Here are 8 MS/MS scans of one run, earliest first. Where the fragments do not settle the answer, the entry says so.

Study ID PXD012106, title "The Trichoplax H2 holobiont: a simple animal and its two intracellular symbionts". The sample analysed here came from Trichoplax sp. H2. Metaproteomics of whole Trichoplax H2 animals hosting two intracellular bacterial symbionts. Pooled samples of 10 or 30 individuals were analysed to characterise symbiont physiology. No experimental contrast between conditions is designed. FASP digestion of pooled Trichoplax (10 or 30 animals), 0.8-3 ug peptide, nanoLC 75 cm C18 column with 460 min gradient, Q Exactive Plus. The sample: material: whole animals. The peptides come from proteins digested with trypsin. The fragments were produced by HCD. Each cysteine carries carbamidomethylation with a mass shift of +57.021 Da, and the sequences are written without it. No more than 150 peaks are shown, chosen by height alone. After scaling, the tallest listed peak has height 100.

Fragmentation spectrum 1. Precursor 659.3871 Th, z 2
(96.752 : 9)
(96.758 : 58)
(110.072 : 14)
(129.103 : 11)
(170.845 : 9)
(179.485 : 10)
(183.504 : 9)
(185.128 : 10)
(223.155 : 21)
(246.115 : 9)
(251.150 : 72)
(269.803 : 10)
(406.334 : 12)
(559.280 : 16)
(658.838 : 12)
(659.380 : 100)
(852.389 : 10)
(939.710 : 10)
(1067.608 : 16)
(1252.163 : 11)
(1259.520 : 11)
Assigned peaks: 1067.608 y11, 251.150 b2 +HL, 129.103 y1-H2O, 223.155 a2, 110.072 Imm-H
ID: HLVAVNKPSPGAK
Chance of being right: 60%
Runners-up: -
Observed mass: 1316.760 Da

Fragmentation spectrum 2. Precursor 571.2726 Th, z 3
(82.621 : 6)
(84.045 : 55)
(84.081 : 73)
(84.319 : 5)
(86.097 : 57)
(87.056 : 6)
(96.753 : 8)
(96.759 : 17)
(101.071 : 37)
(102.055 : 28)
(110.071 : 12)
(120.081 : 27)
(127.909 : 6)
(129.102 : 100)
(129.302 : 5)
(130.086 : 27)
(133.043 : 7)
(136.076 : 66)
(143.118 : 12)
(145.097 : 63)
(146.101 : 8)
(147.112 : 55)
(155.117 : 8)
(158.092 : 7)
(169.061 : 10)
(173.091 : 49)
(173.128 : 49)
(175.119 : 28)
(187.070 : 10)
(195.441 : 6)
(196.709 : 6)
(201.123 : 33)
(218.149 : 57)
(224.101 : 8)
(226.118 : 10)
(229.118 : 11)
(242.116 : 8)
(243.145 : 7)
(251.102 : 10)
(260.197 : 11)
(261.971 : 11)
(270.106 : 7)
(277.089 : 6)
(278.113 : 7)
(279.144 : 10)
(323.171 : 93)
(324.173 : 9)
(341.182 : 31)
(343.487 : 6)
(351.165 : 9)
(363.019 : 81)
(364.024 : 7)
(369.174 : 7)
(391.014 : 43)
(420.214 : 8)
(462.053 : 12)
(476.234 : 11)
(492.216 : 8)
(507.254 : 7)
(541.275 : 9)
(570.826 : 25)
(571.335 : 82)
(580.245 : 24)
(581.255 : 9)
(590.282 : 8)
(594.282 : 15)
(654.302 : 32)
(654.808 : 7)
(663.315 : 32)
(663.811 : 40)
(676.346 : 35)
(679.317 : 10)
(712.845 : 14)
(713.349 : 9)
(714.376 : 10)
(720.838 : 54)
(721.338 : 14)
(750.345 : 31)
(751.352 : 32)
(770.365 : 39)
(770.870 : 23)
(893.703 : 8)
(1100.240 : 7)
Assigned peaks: 147.112 y1 +K, 218.149 y2 +A, 476.234 y4 +EE, 676.346 y6 +TV, 541.275 y9++ +YNK, 663.315 y11++ +ED, 712.845 y12++ +V, 187.070 b2 +EG, 129.102 y1-H2O, 130.086 y1-NH3, 201.123 y2-NH3, 590.282 y10-NH3++, 654.302 y11-H2O++, 169.061 b2-H2O, 270.106 b3-H2O, 369.174 b4-H2O, 102.055 a1, 507.254 YNKT internal, 84.045 Imm-E-H2O, 84.081 Imm-K-NH3, 87.056 Imm-N, 136.076 Imm-Y, 654.808 y11-H2O++ 13C, 663.811 y11++ 13C, 713.349 y12++ 13C
ID: EGTVEDYNKTVEEAK
Chance of being right: 99%
Runners-up: -
Modifications: none
Protein: aldehyde dehydrogenase (NAD(+)) (TRIADDRAFT_35608, B3RRD4)
Observed mass: 1710.796 Da

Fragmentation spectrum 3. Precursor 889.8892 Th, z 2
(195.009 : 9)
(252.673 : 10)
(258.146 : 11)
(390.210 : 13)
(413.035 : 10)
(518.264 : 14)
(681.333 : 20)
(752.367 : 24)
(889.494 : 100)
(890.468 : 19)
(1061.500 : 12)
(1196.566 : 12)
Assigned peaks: 390.210 y3 +SQR, 518.264 y4 +Q, 681.333 y5 +Y, 752.367 y6 +A, 1196.566 y10
ID: SSTGSYGCNIAYQSQR
Chance of being right: 90%
Runners-up: -
Modifications: only the fixed ones
Protein: Ig-like domain-containing protein (TRIADDRAFT_55979, B3RTM6)
Observed mass: 1777.764 Da

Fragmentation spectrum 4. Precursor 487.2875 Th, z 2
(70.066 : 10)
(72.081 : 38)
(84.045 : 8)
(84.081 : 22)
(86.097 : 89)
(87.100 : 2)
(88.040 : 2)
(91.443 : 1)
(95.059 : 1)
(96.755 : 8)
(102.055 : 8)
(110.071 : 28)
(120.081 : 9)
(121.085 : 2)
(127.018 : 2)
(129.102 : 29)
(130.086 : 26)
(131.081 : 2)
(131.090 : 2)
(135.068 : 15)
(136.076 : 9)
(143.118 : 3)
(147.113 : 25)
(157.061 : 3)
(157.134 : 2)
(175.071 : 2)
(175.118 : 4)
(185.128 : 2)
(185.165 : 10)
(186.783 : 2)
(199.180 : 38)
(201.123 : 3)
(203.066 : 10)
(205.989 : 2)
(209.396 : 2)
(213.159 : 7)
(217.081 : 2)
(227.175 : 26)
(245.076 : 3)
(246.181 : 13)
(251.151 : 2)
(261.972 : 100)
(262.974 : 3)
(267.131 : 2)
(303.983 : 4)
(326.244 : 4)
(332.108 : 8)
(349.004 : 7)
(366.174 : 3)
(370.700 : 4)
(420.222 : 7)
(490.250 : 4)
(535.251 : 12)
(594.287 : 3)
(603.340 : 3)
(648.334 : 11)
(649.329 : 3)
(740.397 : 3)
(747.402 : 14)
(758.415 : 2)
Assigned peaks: 175.118 y1 +R, 420.222 y4 +STG, 535.251 y5 +D, 648.334 y6 +I, 747.402 y7 +V, 227.175 b2 +IL, 326.244 b3 +V, 199.180 a2, 72.081 Imm-V, 86.097 Imm-L/I, 88.040 Imm-D, 87.100 Imm-L/I 13C
ID: ILVIDSTGR
Chance of being right: 99%
Runners-up: -
Modifications: none
Protein: von Willebrand factor A domain-containing protein 8 (TRIADDRAFT_52086, B3RLQ7)
Observed mass: 972.560 Da

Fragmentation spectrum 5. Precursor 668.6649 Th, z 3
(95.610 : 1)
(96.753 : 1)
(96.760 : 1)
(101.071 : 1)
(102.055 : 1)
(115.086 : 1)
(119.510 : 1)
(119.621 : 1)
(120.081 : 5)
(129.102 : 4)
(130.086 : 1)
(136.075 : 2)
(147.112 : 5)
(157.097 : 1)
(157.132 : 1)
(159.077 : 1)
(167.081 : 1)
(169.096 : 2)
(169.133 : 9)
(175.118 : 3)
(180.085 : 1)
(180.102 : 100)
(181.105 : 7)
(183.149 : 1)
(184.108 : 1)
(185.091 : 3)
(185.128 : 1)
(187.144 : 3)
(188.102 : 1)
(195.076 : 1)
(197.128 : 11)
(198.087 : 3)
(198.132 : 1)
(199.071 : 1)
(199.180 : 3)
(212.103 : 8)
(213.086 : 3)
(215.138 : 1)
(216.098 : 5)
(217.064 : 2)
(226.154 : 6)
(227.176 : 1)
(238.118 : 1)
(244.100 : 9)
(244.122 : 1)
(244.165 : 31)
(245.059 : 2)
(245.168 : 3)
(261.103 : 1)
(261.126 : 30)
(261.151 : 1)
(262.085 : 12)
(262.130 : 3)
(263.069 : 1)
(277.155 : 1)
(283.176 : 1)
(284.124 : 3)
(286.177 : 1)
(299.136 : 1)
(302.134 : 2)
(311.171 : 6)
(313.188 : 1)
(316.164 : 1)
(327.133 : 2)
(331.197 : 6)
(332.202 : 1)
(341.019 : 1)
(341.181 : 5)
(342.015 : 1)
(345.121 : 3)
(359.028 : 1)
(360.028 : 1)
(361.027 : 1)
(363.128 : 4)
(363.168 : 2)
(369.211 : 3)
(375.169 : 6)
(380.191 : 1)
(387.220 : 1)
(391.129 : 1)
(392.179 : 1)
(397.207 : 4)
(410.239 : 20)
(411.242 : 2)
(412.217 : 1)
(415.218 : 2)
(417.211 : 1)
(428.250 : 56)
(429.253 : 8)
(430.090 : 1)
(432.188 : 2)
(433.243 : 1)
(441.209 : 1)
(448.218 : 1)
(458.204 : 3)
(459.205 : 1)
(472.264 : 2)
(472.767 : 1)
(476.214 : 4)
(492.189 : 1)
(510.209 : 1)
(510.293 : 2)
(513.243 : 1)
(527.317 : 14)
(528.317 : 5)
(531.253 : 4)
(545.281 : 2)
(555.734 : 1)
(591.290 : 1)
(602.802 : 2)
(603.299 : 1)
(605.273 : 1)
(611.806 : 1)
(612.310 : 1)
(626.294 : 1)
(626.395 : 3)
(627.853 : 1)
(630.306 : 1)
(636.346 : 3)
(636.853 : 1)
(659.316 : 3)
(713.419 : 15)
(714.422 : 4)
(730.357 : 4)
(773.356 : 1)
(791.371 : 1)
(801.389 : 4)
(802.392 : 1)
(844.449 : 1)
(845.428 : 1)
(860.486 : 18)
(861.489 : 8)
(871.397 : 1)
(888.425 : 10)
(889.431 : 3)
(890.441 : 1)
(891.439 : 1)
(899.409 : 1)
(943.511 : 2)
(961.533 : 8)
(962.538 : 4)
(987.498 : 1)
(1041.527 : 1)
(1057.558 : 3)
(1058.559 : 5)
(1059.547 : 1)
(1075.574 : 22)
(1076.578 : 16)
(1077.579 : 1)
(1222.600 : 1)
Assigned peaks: 175.118 y1 +R, 545.281 y4 +NQQ, 659.316 y5 +N, 730.357 y6 +A, 801.389 y7 +A, 888.425 y8 +S, 987.498 y9 +V, 302.134 b3 +ETA, 415.218 b4 +L, 871.397 y8-NH3, 591.290 y11-NH3++, 213.086 b2-H2O, 284.124 b3-H2O, 397.207 b4-H2O, 510.293 b5-H2O, 102.055 a1, 387.220 a4, 101.071 Imm-Q, 136.075 Imm-Y, 802.392 y7 13C, 889.431 y8 13C, 890.441 y8 13C2, 891.439 y8 13C3
ID: ETALLYDPNVSAANNQQR
Chance of being right: 90%
Runners-up: -
Modifications: none
Protein: Aminopeptidase (TRIADDRAFT_20166, B3RHX4)
Observed mass: 2002.973 Da
Likely interfering peptide: IM(ox)NTFSVVPSPK, 2+, precursor 668.35. Ions: 147.112 y1, 244.165 y2, 261.126 b2, 331.197 y3, 375.169 b3, 428.250 y4, 476.214 b4, 527.317 y5, 713.419 y7, 860.486 y8, 961.533 y9, 1075.574 y10

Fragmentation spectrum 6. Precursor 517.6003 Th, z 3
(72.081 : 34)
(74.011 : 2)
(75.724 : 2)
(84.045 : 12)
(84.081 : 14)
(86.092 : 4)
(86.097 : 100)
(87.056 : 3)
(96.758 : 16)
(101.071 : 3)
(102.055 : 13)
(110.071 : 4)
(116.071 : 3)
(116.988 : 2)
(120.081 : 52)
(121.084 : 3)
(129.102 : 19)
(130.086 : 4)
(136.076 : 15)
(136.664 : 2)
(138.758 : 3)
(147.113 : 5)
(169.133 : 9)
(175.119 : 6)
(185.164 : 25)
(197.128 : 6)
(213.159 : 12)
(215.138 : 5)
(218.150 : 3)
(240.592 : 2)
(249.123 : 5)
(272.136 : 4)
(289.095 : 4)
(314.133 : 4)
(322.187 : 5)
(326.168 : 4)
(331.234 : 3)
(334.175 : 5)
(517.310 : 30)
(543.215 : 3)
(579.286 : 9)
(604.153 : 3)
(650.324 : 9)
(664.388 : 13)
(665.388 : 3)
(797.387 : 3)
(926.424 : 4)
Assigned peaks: 175.119 y1 +R, 322.187 y2 +F, 579.286 y4 +QE, 650.324 y5 +A, 797.387 y6 +F, 926.424 y7 +E, 213.159 b2 +IV, 185.164 a2, 169.133 PV-CO internal, 197.128 PV internal, 314.133 SEP internal, 326.168 EPV internal, 72.081 Imm-V, 84.045 Imm-E-H2O, 86.097 Imm-L/I, 101.071 Imm-Q, 102.055 Imm-E, 120.081 Imm-F, 121.084 Imm-F 13C
ID: IVSEPVEFAQEFR
Chance of being right: 99%
Runners-up: -
Modifications: none
Protein: NADH dehydrogenase [ubiquinone] iron-sulfur protein 3, mitochondrial (TRIADDRAFT_52564, B3RJ43)
Observed mass: 1549.779 Da

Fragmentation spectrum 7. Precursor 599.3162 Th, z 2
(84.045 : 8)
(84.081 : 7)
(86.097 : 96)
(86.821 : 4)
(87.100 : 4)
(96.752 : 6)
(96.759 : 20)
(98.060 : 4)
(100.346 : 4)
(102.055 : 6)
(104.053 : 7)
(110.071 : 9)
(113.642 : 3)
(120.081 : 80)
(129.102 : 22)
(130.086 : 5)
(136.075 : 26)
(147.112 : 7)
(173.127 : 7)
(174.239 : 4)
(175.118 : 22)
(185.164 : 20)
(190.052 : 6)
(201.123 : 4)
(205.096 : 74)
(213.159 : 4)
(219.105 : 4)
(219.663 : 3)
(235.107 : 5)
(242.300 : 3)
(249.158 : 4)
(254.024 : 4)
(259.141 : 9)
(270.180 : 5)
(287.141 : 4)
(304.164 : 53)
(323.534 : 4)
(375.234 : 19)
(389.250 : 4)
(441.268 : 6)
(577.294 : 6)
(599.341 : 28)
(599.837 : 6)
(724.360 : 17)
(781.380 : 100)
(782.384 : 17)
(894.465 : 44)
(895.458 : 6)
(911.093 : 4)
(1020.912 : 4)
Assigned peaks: 175.118 y1 +R, 375.234 y3 +SL, 577.294 y5 +SD, 724.360 y6 +F, 781.380 y7 +G, 894.465 y8 +L, 205.096 b2 +FG, 304.164 b3 +V, 173.127 SL-CO internal, 185.164 VL-CO internal, 201.123 SL internal, 213.159 VL internal, 235.107 FS internal, 270.180 GVL internal, 86.097 Imm-L/I, 120.081 Imm-F, 87.100 Imm-L/I 13C, 782.384 y7 13C
ID: FGVLGFSDSLR
Chance of being right: 99%
Runners-up: -
Modifications: none
Observed mass: 1196.618 Da

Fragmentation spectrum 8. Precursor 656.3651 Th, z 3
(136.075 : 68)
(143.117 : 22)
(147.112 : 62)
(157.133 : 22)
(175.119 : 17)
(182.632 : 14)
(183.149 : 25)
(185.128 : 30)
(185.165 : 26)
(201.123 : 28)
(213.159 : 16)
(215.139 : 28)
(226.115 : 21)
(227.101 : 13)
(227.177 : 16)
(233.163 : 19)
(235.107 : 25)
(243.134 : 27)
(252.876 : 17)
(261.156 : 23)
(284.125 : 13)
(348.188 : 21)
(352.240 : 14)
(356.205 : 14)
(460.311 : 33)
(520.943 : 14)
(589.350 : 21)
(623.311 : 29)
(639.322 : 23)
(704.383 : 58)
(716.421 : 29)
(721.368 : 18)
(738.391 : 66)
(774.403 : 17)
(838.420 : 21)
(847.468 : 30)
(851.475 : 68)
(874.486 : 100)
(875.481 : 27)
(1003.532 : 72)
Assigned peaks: 147.112 y1 +K, 460.311 y4 +SII, 589.350 y5 +E, 704.383 y6 +D, 874.486 y8 +GI, 1003.532 y9 +E, 639.322 b6, 738.391 b7 +V, 851.475 b8 +L, 721.368 b7-NH3, 183.149 a2, 185.165 VL-CO internal, 201.123 SI internal, 213.159 VL internal, 215.139 IE-CO internal, 243.134 IE internal
ID: IPAGNWVLIEGIDESIIK
Chance of being right: 99%
Runners-up: -
Modifications: none
Protein: Tr-type G domain-containing protein (TRIADDRAFT_22861, B3RQS2)
Observed mass: 1966.073 Da